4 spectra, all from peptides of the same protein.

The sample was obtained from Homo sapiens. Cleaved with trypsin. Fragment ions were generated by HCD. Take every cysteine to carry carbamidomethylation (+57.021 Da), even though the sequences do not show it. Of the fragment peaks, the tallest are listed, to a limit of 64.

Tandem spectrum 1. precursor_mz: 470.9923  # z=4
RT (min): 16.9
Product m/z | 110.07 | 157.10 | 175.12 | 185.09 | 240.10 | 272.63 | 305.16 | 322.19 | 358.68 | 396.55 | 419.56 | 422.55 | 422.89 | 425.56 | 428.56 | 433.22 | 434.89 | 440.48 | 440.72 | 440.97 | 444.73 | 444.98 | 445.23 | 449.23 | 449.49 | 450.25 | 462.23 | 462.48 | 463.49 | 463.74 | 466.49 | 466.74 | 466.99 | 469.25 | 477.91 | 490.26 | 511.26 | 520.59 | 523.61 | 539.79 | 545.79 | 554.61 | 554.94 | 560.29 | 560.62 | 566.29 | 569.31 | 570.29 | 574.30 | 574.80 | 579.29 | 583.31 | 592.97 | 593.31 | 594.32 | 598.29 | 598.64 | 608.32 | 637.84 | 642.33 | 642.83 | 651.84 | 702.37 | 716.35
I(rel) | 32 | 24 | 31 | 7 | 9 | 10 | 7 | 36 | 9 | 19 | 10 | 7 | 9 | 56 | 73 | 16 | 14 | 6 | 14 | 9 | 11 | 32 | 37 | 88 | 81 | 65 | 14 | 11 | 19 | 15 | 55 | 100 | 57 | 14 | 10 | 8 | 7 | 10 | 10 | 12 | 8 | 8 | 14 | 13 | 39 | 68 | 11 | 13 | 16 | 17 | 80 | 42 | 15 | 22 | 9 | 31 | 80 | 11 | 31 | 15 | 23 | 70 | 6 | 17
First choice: SPQREPQRVSHEQFR 99%
Fragment annotation:
175.12  y1
322.19  y2
450.25  y3
579.29  y4
716.35  y5
358.68  y5(2+)
642.33  y10(2+)
428.56  y10(3+)
523.61  y12(3+)
566.29  y13(3+)
598.64  y14(3+)
449.23  y14(4+)
185.09  b2
598.29  b5
490.26  b8(2+)
539.79  b9(2+)
583.31  b10(2+)
651.84  b11(2+)
434.89  b11(3+)
477.91  b12(3+)
520.59  b13(3+)
305.16  y2-NH3
433.22  y3-NH3
574.30  b10-H2O(2+)
642.83  b11-H2O(2+)
157.10  a2
466.49  precursor-H2O(4+)
466.74  precursor-NH3(4+)
511.26  internal PQRE
608.32  internal PQREP
110.07  Imm-H
449.49  y14(4+)+i
466.99  precursor-NH3(4+)+i
574.80  b10-H2O(2+)+i

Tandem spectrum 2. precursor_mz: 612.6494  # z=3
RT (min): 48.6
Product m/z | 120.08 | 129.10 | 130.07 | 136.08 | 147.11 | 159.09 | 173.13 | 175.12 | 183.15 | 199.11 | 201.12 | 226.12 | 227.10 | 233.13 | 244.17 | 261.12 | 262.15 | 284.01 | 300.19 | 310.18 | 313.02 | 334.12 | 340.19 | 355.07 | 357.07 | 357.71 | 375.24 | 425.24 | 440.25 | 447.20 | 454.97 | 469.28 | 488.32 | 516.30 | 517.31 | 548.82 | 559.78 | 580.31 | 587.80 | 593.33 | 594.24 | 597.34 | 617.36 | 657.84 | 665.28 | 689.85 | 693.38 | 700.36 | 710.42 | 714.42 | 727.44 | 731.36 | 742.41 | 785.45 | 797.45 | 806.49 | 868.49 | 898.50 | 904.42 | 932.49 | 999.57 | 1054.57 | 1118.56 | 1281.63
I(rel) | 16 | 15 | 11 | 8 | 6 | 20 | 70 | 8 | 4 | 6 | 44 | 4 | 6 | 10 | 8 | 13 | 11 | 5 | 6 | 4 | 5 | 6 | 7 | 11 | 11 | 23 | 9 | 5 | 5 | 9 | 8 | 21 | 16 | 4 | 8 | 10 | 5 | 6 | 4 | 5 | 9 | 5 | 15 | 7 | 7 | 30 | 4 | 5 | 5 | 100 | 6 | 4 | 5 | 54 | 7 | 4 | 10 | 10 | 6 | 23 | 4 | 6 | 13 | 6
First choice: SLVGTPYWM[Oxidation]APELISR 99%
Fragment annotation:
175.12  y1
262.15  y2
375.24  y3
488.32  y4
617.36  y5
714.42  y6
357.71  y6(2+)
785.45  y7
932.49  y8
1118.56  y9
559.78  y9(2+)
1281.63  y10
689.85  y11(2+)
201.12  b2
300.19  b3
868.49  y8-CH4SO
1054.57  y9-CH4SO
657.84  y11-CH4SO(2+)
731.36  y12-H2O(2+)
440.25  b5-H2O
700.36  b7-H2O
173.13  a2
199.11  internal TP
227.10  internal PE
233.13  internal PY-CO
261.12  internal PY
334.12  internal WM[Oxidation]
340.19  internal PEL
447.20  internal PYW
594.24  internal PYWM[Oxidation]
665.28  internal PYWM[Oxidation]A
136.08  Imm-Y
159.09  Imm-W

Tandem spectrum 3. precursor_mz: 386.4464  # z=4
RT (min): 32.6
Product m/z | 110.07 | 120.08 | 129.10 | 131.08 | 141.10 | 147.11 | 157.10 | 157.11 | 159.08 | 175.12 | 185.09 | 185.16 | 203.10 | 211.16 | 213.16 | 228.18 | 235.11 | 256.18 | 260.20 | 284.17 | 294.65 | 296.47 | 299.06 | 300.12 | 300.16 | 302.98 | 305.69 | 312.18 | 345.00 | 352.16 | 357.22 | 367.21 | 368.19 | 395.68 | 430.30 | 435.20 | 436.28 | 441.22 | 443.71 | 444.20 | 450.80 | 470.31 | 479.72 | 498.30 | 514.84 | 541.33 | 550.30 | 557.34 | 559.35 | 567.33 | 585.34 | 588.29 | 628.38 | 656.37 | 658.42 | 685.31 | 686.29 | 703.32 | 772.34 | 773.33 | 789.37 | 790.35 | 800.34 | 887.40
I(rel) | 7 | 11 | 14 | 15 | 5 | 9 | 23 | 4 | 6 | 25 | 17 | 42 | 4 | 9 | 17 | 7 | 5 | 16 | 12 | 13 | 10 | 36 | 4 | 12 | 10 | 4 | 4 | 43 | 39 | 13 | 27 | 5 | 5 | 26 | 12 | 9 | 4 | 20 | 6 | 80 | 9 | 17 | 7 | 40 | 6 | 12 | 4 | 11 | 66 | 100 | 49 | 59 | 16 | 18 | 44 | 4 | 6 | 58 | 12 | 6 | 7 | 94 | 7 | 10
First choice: RVEISAPSN[Deamidated]FEHR 99%
Fragment annotation:
175.12  y1
312.18  y2
441.22  y3
588.29  y4
294.65  y4(2+)
703.32  y5
352.16  y5(2+)
235.11  y5(3+)
790.35  y6
395.68  y6(2+)
887.40  y7
444.20  y7(2+)
296.47  y7(3+)
479.72  y8(2+)
256.18  b2
498.30  b4
585.34  b5
656.37  b6
157.11  y1-H2O
685.31  y5-H2O
686.29  y5-NH3
772.34  y6-H2O
773.33  y6-NH3
435.20  y7-H2O(2+)
120.08  b2-NH3(2+)
367.21  b3-H2O
368.19  b3-NH3
567.33  b5-H2O
284.17  b5-H2O(2+)
228.18  a2
357.22  a3
470.31  a4
557.34  a5
628.38  a6
131.08  internal SA-CO
157.10  internal PS-CO
159.08  internal SA
185.09  internal PS
300.12  internal PSN[Deamidated]
110.07  Imm-H

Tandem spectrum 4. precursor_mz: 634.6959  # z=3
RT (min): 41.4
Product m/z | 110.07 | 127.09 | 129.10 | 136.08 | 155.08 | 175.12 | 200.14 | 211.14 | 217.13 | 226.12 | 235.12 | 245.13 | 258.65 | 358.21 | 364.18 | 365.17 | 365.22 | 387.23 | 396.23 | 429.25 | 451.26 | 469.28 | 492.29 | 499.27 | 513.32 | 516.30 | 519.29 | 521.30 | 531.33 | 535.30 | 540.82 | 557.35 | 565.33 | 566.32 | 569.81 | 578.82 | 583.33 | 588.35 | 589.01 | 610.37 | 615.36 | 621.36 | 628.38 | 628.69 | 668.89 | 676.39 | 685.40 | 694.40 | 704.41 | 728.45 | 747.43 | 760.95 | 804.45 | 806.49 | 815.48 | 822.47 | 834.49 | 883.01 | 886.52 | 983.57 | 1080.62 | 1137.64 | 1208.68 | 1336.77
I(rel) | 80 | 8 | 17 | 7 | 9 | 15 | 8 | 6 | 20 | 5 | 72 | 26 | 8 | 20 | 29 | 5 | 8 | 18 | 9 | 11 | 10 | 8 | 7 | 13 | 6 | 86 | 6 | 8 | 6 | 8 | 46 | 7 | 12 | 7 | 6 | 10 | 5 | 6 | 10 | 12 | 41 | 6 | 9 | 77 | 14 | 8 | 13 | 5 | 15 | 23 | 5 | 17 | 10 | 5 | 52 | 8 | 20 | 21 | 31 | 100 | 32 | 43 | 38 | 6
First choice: HPFLAKAGPPASIVPLMR 99%
Fragment annotation:
175.12  y1
516.30  y4
258.65  y4(2+)
615.36  y5
728.45  y6
815.48  y7
886.52  y8
983.57  y9
492.29  y9(2+)
1080.62  y10
540.82  y10(2+)
1137.64  y11
1208.68  y12
1336.77  y13
668.89  y13(2+)
704.41  y14(2+)
760.95  y15(2+)
834.49  y16(2+)
883.01  y17(2+)
589.01  y17(3+)
235.12  b2
694.40  b6
822.47  b8
499.27  y4-NH3
364.18  b3-H2O
676.39  b6-H2O
747.43  b7-H2O
804.45  b8-H2O
451.26  b9-H2O(2+)
535.30  b11-H2O(2+)
578.82  b12-H2O(2+)
628.69  precursor-H2O(3+)
127.09  internal GP-CO
155.08  internal GP
200.14  internal AK
211.14  internal PL
217.13  internal PF-CO
226.12  internal AGP
245.13  internal PF
358.21  internal PFL
429.25  internal PFLA
628.38  internal PFLAKA
110.07  Imm-H

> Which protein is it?
Serine/threonine-protein kinase PAK 4 (PAK4, O96013).

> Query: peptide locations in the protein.
RVEISAPSNFEHR (8-20), SPQREPQRVSHEQFR (291-305), SLVGTPYWMAPELISR (474-489), HPFLAKAGPPASIVPLMR (569-586).

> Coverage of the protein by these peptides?
Of 591 residues, they cover 62 (10%).